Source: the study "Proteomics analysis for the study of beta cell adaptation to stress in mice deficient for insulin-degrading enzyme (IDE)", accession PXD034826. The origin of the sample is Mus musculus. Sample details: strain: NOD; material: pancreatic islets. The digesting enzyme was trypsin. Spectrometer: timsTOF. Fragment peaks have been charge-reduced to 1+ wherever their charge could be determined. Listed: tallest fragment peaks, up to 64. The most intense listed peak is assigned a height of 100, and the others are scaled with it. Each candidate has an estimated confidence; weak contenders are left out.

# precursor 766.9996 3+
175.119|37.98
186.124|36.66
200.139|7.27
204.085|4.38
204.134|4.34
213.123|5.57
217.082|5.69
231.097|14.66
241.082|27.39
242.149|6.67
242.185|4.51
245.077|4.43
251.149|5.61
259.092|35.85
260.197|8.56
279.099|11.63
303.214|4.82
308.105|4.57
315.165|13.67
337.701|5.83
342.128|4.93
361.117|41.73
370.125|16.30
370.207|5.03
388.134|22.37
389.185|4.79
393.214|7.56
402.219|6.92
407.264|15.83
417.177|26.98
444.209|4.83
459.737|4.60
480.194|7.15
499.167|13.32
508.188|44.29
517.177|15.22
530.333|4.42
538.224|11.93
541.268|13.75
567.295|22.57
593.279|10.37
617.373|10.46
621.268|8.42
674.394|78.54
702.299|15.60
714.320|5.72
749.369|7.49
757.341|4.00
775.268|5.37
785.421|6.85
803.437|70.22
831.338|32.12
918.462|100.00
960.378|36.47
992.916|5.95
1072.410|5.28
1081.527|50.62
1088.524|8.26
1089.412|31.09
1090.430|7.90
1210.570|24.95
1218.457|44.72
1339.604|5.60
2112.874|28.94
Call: (cam)-KEEEEEEEEYDEGSNLKR (50%); K(cam)EEEEEEEEYDEGSNLKR (40%)
The doubt is over which residue is modified.
Protein: Malectin (Mlec, Q6ZQI3); Residues: 229-246; Species: Mus musculus
Fragment assignments, assuming the first: {"175.12": "y1", "186.12": "b1", "200.14": "y3-NH3++", "217.08": "int DE-CO", "231.10": "int EE-CO", "241.08": "int EE-H2O", "242.19": "int LK", "245.08": "int DE", "259.09": "int EE", "279.10": "int YD", "303.21": "y2", "315.17": "b2", "337.70": "y6++", "370.13": "int EEE-H2O", "388.13": "int EEE", "393.21": "y7-H2O++", "402.22": "y7++", "444.21": "b3", "459.74": "y8++", "517.18": "int EEEE", "541.27": "y9++", "617.37": "y5", "674.39": "y6", "702.30": "b5", "785.42": "y7-H2O", "803.44": "y7", "831.34": "b6", "918.46": "y8", "960.38": "b7", "992.92": "y16++", "1081.53": "y9", "1089.41": "b8", "1210.57": "y10", "1218.46": "b9", "1339.60": "y11"}